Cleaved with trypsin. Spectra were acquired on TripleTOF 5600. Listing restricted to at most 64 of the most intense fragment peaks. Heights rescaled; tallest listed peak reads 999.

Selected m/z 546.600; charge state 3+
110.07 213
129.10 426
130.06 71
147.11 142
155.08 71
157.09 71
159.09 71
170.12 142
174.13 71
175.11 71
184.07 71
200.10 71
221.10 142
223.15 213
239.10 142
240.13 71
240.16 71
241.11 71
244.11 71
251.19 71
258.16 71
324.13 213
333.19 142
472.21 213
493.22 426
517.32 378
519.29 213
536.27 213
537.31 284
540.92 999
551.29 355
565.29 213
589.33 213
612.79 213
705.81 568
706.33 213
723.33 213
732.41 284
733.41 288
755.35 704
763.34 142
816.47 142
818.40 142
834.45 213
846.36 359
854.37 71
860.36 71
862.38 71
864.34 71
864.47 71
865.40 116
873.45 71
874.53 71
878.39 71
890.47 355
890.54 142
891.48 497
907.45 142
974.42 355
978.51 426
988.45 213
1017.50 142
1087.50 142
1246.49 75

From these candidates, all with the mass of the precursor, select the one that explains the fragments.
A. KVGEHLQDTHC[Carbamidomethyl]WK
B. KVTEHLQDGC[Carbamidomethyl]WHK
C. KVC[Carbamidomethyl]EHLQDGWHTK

Choice A (KVGEHLQDTHC[Carbamidomethyl]WK).

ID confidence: 0.99
Peak annotations: 147.11: y1, 333.19: y2, 493.22: y3, 846.36: y6, 974.42: y7, 1087.50: y8, 612.79: y9++, 705.81: y11++, 755.35: y12++, 551.29: b5, 907.45: b8, 129.10: y1-H2O, 540.92: prec-NH3+++, 110.07: Imm-H, 159.09: Imm-W